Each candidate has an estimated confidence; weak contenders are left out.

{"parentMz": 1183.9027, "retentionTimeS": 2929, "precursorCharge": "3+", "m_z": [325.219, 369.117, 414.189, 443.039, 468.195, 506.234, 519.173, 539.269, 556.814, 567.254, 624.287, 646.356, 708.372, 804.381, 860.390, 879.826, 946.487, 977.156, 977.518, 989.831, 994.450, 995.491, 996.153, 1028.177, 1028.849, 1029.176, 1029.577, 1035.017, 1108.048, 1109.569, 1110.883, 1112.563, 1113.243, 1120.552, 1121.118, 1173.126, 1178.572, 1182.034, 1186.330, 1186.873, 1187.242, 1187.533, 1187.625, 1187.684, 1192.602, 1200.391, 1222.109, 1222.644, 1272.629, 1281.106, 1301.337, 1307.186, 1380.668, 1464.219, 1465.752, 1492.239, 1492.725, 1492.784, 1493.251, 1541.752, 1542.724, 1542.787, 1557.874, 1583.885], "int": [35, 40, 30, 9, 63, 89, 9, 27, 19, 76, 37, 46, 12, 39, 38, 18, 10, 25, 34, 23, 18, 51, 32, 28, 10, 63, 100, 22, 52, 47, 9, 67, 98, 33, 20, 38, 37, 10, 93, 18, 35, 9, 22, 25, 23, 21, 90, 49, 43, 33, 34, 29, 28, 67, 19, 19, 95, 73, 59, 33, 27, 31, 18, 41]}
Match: C(+39.99)APGVVGPAEADIDFDIIRNDNDTFTVKYTPR
How sure: unlikely
Alternative assignments: -
Peaks accounted for:
556.814 y9++
1108.048 y18++
1222.109 y20++
1492.239 y26++
1541.752 y27++
369.117 b4
468.195 b5
567.254 b6
624.287 b7
646.356 y5-H2O

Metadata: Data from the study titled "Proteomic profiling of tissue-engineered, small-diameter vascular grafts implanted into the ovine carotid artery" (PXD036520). Origin (species): Ovis aries. Proteolytic enzyme: trypsin. MS instrument: timsTOF Pro.